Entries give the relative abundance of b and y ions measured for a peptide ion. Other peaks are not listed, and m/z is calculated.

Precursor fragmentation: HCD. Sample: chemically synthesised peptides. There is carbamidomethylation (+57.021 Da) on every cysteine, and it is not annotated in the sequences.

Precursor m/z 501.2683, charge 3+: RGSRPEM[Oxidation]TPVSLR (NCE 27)
1045.535 (5) y9; 819.439 (11) y7; 673.348 (47) y12 2+
672.404 (23) y6; 664.343 (91) b12 2+; 607.801 (72) b11 2+
571.356 (100) y5; 564.285 (42) b10 2+; 523.271 (18) y9 2+
466.224 (19) b8 2+; 457.263 (11) b4; 415.701 (16) b7 2+
375.235 (7) y3; 342.183 (49) b6 2+; 286.182 (35) y5 2+
229.135 (34) b4 2+; 175.119 (96) y1

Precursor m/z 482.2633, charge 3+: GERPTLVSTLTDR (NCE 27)
941.505 (8) b9; 840.457 (7) b8; 791.426 (9) y7
753.425 (30) b7; 692.357 (83) y6; 654.357 (100) b6
605.325 (26) y5; 541.273 (14) b5; 504.278 (40) y4
420.732 (4) b8 2+; 391.194 (43) y3; 377.216 (14) b7 2+
346.682 (3) y6 2+; 343.172 (3) b3; 327.682 (5) b6 2+
303.166 (4) y5 2+; 290.146 (3) y2; 252.642 (2) y4 2+
175.119 (12) y1

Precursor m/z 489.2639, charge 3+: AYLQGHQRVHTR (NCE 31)
697.874 (11) y11 2+; 616.342 (100) y10 2+; 559.800 (60) y9 2+
512.294 (1) y4; 495.771 (37) y8 2+; 467.260 (6) y7 2+
398.730 (3) y6 2+; 348.192 (3) b3; 334.701 (1) y5 2+
235.108 (18) b2; 207.116 (34) y3 2+; 175.119 (4) y1

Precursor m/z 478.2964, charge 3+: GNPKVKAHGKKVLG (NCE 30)
809.499 (6) y8; 738.462 (5) y7; 631.409 (100) y12 2+
622.883 (16) b12 2+; 601.403 (14) y6; 582.882 (28) y11 2+
573.349 (8) b11 2+; 518.835 (30) y10 2+; 496.288 (3) b5
469.301 (10) y9 2+; 416.743 (4) b8 2+; 416.287 (7) y4
405.253 (7) y8 2+; 369.735 (10) y7 2+; 189.123 (21) y2
172.072 (33) b2

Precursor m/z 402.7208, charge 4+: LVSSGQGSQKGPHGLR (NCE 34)
1036.565 (10) y10; 979.543 (4) y9; 892.511 (7) y8
764.453 (28) y7; 698.358 (11) y14 2+; 654.842 (13) y13 2+
636.358 (100) y6; 611.326 (38) y12 2+; 582.815 (5) y11 2+
579.336 (33) y5; 518.786 (54) y10 2+; 490.275 (14) y9 2+
482.283 (12) y4; 465.908 (4) y14 3+; 446.759 (3) y8 2+
444.245 (1) b5; 436.897 (9) y13 3+; 407.886 (9) y12 3+
388.879 (3) y11 3+; 382.730 (16) y7 2+; 345.224 (34) y3
318.682 (13) y6 2+; 300.192 (1) b3; 290.172 (3) y5 2+
288.203 (4) y2; 241.645 (5) y4 2+; 213.160 (15) b2
175.119 (20) y1

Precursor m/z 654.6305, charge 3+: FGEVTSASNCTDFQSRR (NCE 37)
907.908 (39) y16 2+; 879.397 (13) y15 2+; 814.876 (50) y14 2+
765.342 (100) y13 2+; 714.818 (55) y12 2+; 693.379 (15) y5
671.302 (14) y11 2+; 635.783 (26) y10 2+; 347.193 (25) y5 2+
334.140 (40) b3; 205.097 (66) b2; 175.119 (36) y1

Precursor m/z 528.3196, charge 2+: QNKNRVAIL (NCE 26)
927.573 (5) y8; 813.531 (37) y7; 811.453 (27) b7
740.416 (7) b6; 685.436 (43) y6; 641.348 (5) b5
571.393 (10) y5; 464.290 (21) y8 2+; 462.772 (100) b8 2+
407.269 (13) y7 2+; 406.230 (51) b7 2+; 370.712 (7) b6 2+
245.186 (38) y2; 243.109 (15) b2

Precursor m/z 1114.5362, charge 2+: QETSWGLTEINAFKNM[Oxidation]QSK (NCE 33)
1596.805 (48) y14; 1539.784 (9) y13; 1426.699 (77) y12
1325.652 (42) y11; 1196.609 (61) y10; 1083.525 (100) y9
1050.507 (19) y18 2+; 985.986 (30) y17 2+; 969.482 (60) y8
935.462 (27) y16 2+; 898.445 (56) y7; 891.946 (38) y15 2+
802.373 (7) b7; 798.906 (29) y14 2+; 770.395 (19) y13 2+
751.377 (82) y6; 713.853 (18) y12 2+; 689.289 (7) b6
663.330 (7) y11 2+; 632.267 (9) b5; 623.282 (89) y5
542.266 (6) y9 2+; 509.239 (30) y4; 446.188 (27) b4
362.203 (24) y3; 359.156 (56) b3; 258.108 (76) b2
234.145 (27) y2; 147.113 (7) y1

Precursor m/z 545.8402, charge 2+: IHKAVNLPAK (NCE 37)
977.589 (5) y9; 840.530 (84) y8; 776.478 (9) b7
712.435 (63) y7; 663.394 (19) b6; 542.330 (13) y5
489.298 (65) y9 2+; 450.282 (6) b4; 428.287 (13) y4
420.769 (7) y8 2+; 379.245 (5) b3; 315.203 (87) y3
251.150 (100) b2; 218.150 (14) y2; 147.113 (43) y1

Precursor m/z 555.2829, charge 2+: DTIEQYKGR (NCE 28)
780.400 (93) y6; 651.357 (88) y5; 497.769 (46) y8 2+
447.246 (100) y7 2+; 217.082 (26) b2; 175.119 (57) y1

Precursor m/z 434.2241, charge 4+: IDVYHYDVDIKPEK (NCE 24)
1120.495 (4) b9; 1106.573 (3) y9; 1005.468 (1) b8
943.509 (1) y8; 906.399 (3) b7; 828.483 (2) y7
791.372 (1) b6; 753.385 (5) y12 2+; 729.414 (6) y6
703.851 (23) y11 2+; 628.309 (1) b5; 622.320 (16) y10 2+
614.387 (4) y5; 560.751 (3) b9 2+; 553.790 (9) y9 2+
540.935 (100) y13 3+; 529.928 (1) b13 3+; 502.593 (20) y12 3+
501.303 (8) y4; 491.250 (1) b4; 472.258 (2) y8 2+
469.570 (15) y11 3+; 453.703 (1) b7 2+; 415.215 (4) y10 3+
414.745 (10) y7 2+; 373.208 (31) y3; 365.211 (2) y6 2+
328.187 (1) b3; 314.658 (1) b5 2+; 307.697 (48) y5 2+
276.155 (1) y2; 251.155 (1) y4 2+; 229.118 (10) b2
187.108 (19) y3 2+; 147.113 (5) y1